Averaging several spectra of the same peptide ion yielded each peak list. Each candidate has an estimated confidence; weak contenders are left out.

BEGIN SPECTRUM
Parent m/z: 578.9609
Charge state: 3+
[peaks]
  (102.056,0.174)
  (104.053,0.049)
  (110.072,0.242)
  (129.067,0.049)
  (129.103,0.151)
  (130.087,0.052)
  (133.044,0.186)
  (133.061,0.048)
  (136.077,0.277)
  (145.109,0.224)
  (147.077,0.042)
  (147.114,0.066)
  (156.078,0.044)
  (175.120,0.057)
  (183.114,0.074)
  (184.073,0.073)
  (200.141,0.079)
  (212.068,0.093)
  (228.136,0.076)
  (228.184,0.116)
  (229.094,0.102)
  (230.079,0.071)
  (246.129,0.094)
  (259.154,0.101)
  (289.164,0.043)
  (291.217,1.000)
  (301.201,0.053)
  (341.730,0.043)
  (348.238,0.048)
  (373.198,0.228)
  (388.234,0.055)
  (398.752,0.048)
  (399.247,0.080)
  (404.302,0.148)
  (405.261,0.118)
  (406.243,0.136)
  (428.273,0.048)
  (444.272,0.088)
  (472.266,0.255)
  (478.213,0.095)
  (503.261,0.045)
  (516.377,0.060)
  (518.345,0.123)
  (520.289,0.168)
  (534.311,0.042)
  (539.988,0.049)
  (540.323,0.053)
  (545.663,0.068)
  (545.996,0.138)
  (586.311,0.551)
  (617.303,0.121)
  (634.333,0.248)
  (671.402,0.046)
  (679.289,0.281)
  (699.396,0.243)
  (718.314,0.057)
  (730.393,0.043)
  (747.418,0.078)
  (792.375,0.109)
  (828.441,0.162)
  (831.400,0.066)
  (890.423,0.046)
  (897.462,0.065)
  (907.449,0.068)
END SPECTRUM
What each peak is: 291.22 is y1 +K[iTRAQ4plex]; 406.24 is y2 +D; 520.29 is y3 +N; 634.33 is y4 +N; 747.42 is y5 +L; 907.45 is y6 +C[Carbamidomethyl]; 259.15 is b1 +[iTRAQ4plex]-N; 373.20 is b2 +N; 472.27 is b3 +V; 586.31 is b4 +N; 699.40 is b5 +L; 828.44 is b6 +E; 388.23 is y2-H2O; 503.26 is y3-NH3; 617.30 is y4-NH3; 730.39 is y5-NH3; 890.42 is y6-NH3; 444.27 is a3; 671.40 is a5; 200.14 is internal-NL-CO; 228.14 is internal-NL; 229.09 is internal-NN; 230.08 is internal-ND; 102.06 is Imm-E; 133.04 is Imm-C(cam); 145.11 is whole tag
Assignment: [iTRAQ4plex]-NNVNLEC[Carbamidomethyl]LNNDK[iTRAQ4plex], very high, 99%
Modified residues: an iTRAQ 4-plex tag on the N-terminus, carbamidomethylation on C7 and an iTRAQ 4-plex tag on K12; Intensity explained: 58%; Backbone bonds with an ion: 11 of 11

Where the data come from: The sample comes from Plasmodium falciparum. Tandem mass spectra were obtained by HCD.